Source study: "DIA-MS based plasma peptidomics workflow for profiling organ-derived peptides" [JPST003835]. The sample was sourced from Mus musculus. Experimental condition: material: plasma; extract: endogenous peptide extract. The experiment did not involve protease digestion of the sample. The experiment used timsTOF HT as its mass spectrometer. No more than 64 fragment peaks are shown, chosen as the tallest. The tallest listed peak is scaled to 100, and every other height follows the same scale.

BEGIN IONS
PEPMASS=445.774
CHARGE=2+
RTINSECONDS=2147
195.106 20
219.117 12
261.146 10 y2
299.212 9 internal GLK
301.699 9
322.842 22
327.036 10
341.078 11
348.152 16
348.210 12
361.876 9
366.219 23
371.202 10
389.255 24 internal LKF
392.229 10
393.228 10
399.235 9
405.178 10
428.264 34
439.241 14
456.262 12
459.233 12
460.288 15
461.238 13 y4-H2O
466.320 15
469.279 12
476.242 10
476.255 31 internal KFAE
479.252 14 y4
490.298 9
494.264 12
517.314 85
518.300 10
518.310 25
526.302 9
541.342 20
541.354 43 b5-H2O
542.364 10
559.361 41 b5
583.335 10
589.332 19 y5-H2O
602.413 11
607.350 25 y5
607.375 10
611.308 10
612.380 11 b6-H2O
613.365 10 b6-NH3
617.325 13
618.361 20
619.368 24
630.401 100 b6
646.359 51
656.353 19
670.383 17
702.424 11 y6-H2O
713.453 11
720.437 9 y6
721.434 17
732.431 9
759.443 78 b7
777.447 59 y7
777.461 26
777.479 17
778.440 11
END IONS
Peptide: LGLKFAEL (0.99)
Modifications: none | Theoretical neutral mass: 889.5273 Da | Intensity explained: 40% | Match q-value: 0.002 | Taxon: Mus musculus